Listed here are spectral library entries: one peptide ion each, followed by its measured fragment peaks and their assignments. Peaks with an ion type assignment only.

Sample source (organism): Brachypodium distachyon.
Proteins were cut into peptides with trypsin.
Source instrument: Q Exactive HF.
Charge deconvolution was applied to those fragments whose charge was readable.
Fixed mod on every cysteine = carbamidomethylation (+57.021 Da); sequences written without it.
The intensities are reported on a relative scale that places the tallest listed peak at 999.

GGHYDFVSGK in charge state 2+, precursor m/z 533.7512
110.072(999) [H immonium] / 120.081(708) [F immonium] / 129.102(912) [y1-H2O] / 130.086(316) [y1-NH3] /
136.076(517) [Y immonium] / 147.113(372) [y1] / 186.124(132) [y2-H2O] / 204.135(408) [y2] /
224.114(81) [a3] / 234.099(168) [b3-H2O] / 252.109(408) [b3] / 291.166(674) [y3] /
390.236(94) [y4] / 530.200(126) [b5] / 537.302(86) [y5] / 652.328(169) [y6] /
677.270(134) [b6] / 815.390(205) [y7]
Est. probability: 99%

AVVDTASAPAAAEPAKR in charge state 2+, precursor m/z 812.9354
143.118(85) [a2] / 171.113(157) [b2] / 175.119(131) [y1] / 270.179(34) [b3] /
311.171(51) [int. APAA] / 316.151(37) [int. VDT] / 385.209(36) [b4] / 471.304(163) [y4] /
486.257(45) [b5] / 557.294(38) [b6] / 600.350(38) [y5] / 626.317(41) [b7-H2O] /
671.390(40) [y6] / 697.349(36) [b8-H2O] / 742.420(37) [y7] / 796.426(85) [y8-NH3] /
910.510(999) [y9] / 981.548(180) [y10] / 1068.579(322) [y11] / 1139.615(138) [y12] /
1240.665(76) [y13] / 1355.682(50) [y14]
Est. probability: 99%